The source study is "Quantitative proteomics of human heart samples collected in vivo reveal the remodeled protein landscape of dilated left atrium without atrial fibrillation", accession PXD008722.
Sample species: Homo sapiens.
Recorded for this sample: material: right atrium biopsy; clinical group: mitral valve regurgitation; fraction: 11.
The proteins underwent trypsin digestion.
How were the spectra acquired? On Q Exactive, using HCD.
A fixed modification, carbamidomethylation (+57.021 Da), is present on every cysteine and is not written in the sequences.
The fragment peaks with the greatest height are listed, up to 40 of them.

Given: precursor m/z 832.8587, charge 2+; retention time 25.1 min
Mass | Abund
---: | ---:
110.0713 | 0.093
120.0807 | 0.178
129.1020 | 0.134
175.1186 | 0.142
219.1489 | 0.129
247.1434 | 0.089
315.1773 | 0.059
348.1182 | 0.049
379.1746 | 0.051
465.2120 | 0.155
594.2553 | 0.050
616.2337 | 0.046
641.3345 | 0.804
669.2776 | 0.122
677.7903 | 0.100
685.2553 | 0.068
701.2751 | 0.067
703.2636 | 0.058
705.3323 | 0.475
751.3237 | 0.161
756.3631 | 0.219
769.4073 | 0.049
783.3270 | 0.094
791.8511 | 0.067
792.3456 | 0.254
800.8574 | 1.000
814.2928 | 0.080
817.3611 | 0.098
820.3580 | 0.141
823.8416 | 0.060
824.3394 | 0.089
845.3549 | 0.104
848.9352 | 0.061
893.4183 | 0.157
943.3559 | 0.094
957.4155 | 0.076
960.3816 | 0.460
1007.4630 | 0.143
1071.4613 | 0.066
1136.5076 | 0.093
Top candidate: VFW[Dioxidation]ENHDPTQGM[Oxidation]R
How sure: 0.90
PTMs: dioxidation on W3 and oxidation on M12
Formula: C71H101N21O24S
Calculated mass: 1663.7049 Da
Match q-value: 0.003
Order taken from the database: P8-Q10, G11-M12
Assignments: 800.8574 p-CH4SO²⁺; 641.3345 y6-CH4SO; 705.3323 y6; 960.3816 b7; 756.3631 y7-CH4SO; 120.0807 imm. F; 751.3237 y12-CH4SO²⁺; 893.4183 y8-CH4SO; 465.2120 b3; 1007.4630 y9-CH4SO; 175.1186 y1; 820.3580 y7; 219.1489 a2; 845.3549 b6; 817.3611 a6; 943.3559 b7-NH3; 783.3270 y12²⁺; 110.0713 imm. H; 1136.5076 y10-CH4SO; 824.3394 p-NH3²⁺; 247.1434 b2; 957.4155 y8; 701.2751 y11-NH3²⁺; 1071.4613 y9; 315.1773 y3-CH4SO; 379.1746 y3; 594.2553 b4; 348.1182 int W[Dioxidation]E